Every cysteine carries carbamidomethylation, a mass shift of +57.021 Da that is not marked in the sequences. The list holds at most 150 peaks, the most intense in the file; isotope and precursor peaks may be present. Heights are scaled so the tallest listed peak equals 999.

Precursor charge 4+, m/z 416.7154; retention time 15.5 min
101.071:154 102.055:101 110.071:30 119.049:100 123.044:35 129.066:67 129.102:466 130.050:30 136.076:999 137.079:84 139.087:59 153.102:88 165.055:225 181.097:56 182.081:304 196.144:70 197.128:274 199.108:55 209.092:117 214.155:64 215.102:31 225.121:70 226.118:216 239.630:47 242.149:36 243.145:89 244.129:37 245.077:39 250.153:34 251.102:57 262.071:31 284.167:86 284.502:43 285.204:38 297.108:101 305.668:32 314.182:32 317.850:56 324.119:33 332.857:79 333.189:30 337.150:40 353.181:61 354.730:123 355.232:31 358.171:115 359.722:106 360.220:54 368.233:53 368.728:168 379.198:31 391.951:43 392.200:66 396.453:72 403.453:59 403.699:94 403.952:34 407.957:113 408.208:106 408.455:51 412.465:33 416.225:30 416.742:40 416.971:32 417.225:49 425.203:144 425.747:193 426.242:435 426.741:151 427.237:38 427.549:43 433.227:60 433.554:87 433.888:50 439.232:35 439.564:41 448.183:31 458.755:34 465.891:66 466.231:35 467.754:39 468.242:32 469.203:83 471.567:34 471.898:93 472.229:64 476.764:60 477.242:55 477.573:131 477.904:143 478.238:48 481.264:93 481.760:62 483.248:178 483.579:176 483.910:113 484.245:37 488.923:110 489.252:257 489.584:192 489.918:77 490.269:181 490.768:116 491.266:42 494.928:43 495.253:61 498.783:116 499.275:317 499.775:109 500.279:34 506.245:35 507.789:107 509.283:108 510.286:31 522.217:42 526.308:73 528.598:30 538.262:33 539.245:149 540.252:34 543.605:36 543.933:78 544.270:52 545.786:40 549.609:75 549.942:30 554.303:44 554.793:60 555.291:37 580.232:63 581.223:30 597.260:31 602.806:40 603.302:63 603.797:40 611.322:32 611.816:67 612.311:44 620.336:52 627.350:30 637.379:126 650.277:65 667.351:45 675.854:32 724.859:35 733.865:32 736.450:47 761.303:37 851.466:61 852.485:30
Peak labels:
ion	m/z
y1+ +Y	182.081
y2+ +D	297.108
y3+ +K	425.203
y4+ +N	539.245
b2+ +QL	242.149
b4+ +QR	526.308
b8++	499.275
b12+++	494.928
y4-NH3+	522.217
y5-NH3+	650.277
b2-NH3+	225.121
b3-NH3+	353.181
b4-NH3+	509.283
b5-NH3+	637.379
b6-NH3+	736.450
b6-H2O++	368.233
b6-NH3++	368.728
b7-NH3+	851.466
b7-H2O++	425.747
b7-NH3++	426.242
b8-H2O++	490.269
b9-H2O++	554.303
b9-NH3++	554.793
b10-H2O++	611.322
b10-NH3++	611.816
b11-NH3++	675.854
a1+	101.071
a2+	214.155
internal VD	215.102
internal NK	243.145
internal KD	244.129
internal DE	245.077
internal RK	285.204
internal NKD	358.171
E immonium	102.055
Y immonium	136.076
Y immonium isotope	137.079
b7-NH3++ isotope	426.741
b8-H2O++ isotope	490.768
b8-H2O++ 2nd isotope	491.266
b8++ isotope	499.775
b8++ 2nd isotope	500.279
b4-NH3+ isotope	510.286
y4+ isotope	540.252
b9-NH3++ isotope	555.291
Peptide call: QLQRKVDEQNKDY
Match confidence: 0.99
Close rivals: n/a
Mods: none
Molecular formula: C70H114N22O25
Calculated mass: 1662.8325 Da
Species: Homo sapiens
Observed mass: 1662.832 Da
Specificity: one end was not made by the enzyme
Order not fixed by the main ion series: Q1-L2, Q3-R4, K5-E8

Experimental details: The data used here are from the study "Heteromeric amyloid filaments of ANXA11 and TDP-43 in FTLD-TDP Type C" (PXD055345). Sample source (organism): Homo sapiens. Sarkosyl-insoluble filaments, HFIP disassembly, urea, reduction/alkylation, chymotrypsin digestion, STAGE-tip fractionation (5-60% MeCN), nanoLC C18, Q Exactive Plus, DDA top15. Protease: chymotrypsin. Instrument = Q Exactive Plus; fragmentation = HCD.